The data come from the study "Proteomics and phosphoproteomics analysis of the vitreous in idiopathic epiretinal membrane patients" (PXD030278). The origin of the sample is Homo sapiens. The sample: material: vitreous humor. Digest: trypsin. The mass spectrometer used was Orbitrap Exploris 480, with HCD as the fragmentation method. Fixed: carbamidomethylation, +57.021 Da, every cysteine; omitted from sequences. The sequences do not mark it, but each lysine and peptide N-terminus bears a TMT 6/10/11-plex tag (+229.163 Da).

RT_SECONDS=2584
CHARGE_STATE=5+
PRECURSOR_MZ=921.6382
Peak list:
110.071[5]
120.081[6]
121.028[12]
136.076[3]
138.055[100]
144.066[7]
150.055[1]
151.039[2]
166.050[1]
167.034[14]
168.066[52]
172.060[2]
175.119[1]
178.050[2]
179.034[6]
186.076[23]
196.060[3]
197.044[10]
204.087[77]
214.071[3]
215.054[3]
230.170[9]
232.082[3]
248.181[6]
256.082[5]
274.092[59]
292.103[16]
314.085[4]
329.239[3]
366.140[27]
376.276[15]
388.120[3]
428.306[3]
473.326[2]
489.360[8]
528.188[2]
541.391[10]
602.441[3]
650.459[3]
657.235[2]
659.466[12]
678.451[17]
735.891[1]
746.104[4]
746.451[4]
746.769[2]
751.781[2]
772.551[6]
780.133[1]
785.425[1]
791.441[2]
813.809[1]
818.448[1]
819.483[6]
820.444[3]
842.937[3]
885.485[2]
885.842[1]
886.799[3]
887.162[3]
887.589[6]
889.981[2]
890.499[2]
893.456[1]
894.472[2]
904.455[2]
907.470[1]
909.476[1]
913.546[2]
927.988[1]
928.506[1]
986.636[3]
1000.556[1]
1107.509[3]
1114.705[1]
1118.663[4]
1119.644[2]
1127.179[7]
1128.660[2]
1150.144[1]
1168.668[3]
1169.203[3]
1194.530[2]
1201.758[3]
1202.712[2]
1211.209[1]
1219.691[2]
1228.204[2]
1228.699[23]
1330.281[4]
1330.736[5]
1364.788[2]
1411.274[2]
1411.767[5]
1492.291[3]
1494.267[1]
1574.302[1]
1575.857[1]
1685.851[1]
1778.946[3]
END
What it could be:
1) VVLHPNYSQVDIGLIK carrying about 2351 Da of N-glycan of unsettled composition (90%)
Precursor neutral mass: 4603.155 Da
Fragment annotation: 376.276 is y1, 489.360 is y2, 602.441 is y3, 659.466 is y4, 772.551 is y5, 986.636 is y7, 1114.705 is y8, 1364.788 is y10, 329.239 is b1, 428.306 is b2, 541.391 is b3, 678.451 is b4, 650.459 is a4, 138.055 is oxonium HexNAc fragment, 144.066 is oxonium HexNAc fragment, 168.066 is oxonium HexNAc-2H2O, 186.076 is oxonium HexNAc-H2O, 204.087 is oxonium HexNAc, 366.140 is oxonium HexHexNAc, 528.188 is oxonium Hex2HexNAc, 751.781 is Y0(3+), 819.483 is Y1(3+), 887.162 is Y2(3+), 1127.179 is Y0(2+), 1228.699 is Y1(2+), 1411.274 is Y3(2+), 1492.291 is Y4(2+), 110.071 is H immonium, 136.076 is Y immonium, 230.170 is whole tag, 1411.767 is Y3(2+) isotope